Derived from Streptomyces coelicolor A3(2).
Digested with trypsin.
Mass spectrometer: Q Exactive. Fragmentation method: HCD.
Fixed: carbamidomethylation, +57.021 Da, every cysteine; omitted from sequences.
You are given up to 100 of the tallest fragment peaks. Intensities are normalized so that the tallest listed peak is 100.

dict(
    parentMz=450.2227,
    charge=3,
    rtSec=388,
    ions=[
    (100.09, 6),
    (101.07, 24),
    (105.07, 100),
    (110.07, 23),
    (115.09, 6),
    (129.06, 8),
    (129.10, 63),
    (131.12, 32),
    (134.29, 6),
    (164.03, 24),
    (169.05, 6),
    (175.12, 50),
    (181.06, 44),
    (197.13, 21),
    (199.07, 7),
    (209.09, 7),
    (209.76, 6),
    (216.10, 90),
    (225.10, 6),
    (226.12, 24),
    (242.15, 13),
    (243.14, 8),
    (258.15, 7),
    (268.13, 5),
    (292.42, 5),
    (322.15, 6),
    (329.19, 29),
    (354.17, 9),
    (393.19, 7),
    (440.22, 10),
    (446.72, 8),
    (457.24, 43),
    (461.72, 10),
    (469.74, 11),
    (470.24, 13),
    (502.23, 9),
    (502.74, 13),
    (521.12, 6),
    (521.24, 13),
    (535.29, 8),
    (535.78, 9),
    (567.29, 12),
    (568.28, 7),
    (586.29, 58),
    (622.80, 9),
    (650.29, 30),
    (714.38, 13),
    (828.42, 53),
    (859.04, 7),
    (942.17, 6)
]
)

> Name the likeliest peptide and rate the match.
1. SQLQNKEQAM(ox)R | 0.99

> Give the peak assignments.
175.12 = y1; 322.15 = y2; 393.19 = y3; 521.24 = y4; 650.29 = y5; 446.72 = y7^2; 567.29 = y9^2; 216.10 = b2; 457.24 = b4; 828.42 = b7; 258.15 = y2-CH4SO; 329.19 = y3-CH4SO; 586.29 = y5-CH4SO; 714.38 = y6-CH4SO; 502.23 = y8-NH3^2; 535.29 = y9-CH4SO^2; 622.80 = y10-NH3^2; 199.07 = b2-NH3; 440.22 = b4-NH3; 469.74 = b8-H2O^2; 470.24 = b8-NH3^2; 101.07 = imm Q

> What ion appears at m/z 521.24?
m/z 521.24 represents y4, namely the last 4 residues (QAMR), charge 1+.

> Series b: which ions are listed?
b2, b4 and b7.

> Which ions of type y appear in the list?
y1, y2, y3, y4, y5, y7 and y9.